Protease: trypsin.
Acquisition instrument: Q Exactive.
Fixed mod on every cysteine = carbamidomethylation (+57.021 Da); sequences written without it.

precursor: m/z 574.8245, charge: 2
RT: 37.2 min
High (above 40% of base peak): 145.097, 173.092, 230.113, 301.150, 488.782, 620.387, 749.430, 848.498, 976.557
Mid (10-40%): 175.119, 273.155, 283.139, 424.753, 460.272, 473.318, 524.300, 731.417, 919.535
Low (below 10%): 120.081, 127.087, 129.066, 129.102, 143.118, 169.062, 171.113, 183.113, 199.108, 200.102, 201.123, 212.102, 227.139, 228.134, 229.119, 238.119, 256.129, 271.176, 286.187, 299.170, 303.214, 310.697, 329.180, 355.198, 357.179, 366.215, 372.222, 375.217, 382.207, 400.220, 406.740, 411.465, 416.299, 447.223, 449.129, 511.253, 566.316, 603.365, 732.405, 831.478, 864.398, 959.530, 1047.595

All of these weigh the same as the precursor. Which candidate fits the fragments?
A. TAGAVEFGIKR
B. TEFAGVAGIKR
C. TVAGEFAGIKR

It's A: TAGAVEFGIKR. Series b and y, matched ions: 20 for A, 6 for B and 8 for C.

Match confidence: 0.99
Matched peaks:
120.081 immonium F
129.066 internal AG
143.118 internal AV-CO
145.097 a_2
171.113 internal AV
173.092 b_2
175.119 y_1
200.102 internal AGA
201.123 internal VE-CO
212.102 b_3-H2O
228.134 internal GAV
229.119 internal VE
230.113 b_3
273.155 a_4
283.139 b_4-H2O
286.187 y_2-NH3
299.170 internal AGAV
301.150 b_4
303.214 y_2
310.697 y_5++
357.179 internal GAVE
366.215 y_6-H2O++
372.222 a_5
375.217 y_6++
382.207 b_5-H2O
400.220 b_5
416.299 y_3
424.753 y_7++
447.223 internal AVEF
460.272 y_8++
473.318 y_4
488.782 y_9++
511.253 b_6-H2O
524.300 y_10++
566.316 prec-NH3++
603.365 y_5-NH3
620.387 y_5
731.417 y_6-H2O
732.405 y_6-NH3
749.430 y_6
831.478 y_7-NH3
848.498 y_7
919.535 y_8
959.530 y_9-NH3
976.557 y_9
1047.595 y_10